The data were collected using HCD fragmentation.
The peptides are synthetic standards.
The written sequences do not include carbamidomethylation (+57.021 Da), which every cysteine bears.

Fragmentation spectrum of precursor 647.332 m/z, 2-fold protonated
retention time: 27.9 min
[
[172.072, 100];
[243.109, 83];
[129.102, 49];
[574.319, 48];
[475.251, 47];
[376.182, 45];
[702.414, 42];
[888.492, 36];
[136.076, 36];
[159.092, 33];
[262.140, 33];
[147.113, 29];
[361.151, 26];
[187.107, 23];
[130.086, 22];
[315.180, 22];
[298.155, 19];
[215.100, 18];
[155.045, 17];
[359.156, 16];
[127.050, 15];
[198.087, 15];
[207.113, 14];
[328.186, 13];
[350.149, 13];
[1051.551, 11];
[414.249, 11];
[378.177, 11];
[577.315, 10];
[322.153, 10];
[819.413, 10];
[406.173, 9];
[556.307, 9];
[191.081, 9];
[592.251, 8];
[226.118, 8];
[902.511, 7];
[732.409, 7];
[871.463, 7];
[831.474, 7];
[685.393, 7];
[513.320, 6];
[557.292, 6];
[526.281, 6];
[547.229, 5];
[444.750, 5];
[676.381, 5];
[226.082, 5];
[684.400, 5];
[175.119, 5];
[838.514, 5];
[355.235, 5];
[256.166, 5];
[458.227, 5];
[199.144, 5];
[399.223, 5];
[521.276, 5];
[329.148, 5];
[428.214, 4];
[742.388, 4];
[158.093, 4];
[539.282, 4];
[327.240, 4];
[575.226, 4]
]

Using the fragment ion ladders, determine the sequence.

Since the precursor at m/z 647.332 has charge 2+, its neutral mass is 1292.649 Da.

Take water plus a proton (19.018) as the start and read the y series from the C-terminus:
y1 147.113: +128.095 = K
y2 262.140: +115.027 = D
y3 376.182: +114.042 = N
y4 475.251: +99.069 = V
y5 574.319: +99.068 = V
y6 702.414: +128.095 = K
y7 888.492: +186.078 = W
y8 1051.551: +163.059 = Y
MH+ - last y ion: 242.11 = possibly N + Q (order not shown)

b series, N-terminal end first, starting from the mass of a proton (1.007):
b2 172.072: +171.065 = possibly G + N (order not shown)
b3 243.109: +71.037 = A
b4 406.173: +163.064 = Y
b5 592.251: +186.078 = W
b7 819.413: +227.162 = possibly K + V (order not shown)

Partial sequence: (171.065 Da)AYWKVVNDK.

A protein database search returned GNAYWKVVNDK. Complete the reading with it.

171.065 = GN (calculated 171.064)
Total: 1292.651 Da calculated, 1292.649 Da from the precursor.

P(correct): 99%
Ion assignments: 147.113 y1; 262.140 y2; 376.182 y3; 475.251 y4; 574.319 y5; 702.414 y6; 888.492 y7; 444.750 y7++; 1051.551 y8; 526.281 y8++; 172.072 b2; 243.109 b3; 406.173 b4; 592.251 b5; 819.413 b7; 129.102 y1-H2O; 130.086 y1-NH3; 359.156 y3-NH3; 458.227 y4-NH3; 556.307 y5-H2O; 557.292 y5-NH3; 684.400 y6-H2O; 685.393 y6-NH3; 871.463 y7-NH3; 155.045 b2-NH3; 226.082 b3-NH3; 575.226 b5-NH3; 378.177 a4; 199.144 int(VV); 315.180 int(WK); 322.153 int(YW-CO); 327.240 int(KVV); 329.148 int(VND); 350.149 int(YW); 414.249 int(WKV); 428.214 int(VVND); 513.320 int(WKVV); 577.315 int(YWKV); 136.076 immonium Y; 159.092 immonium W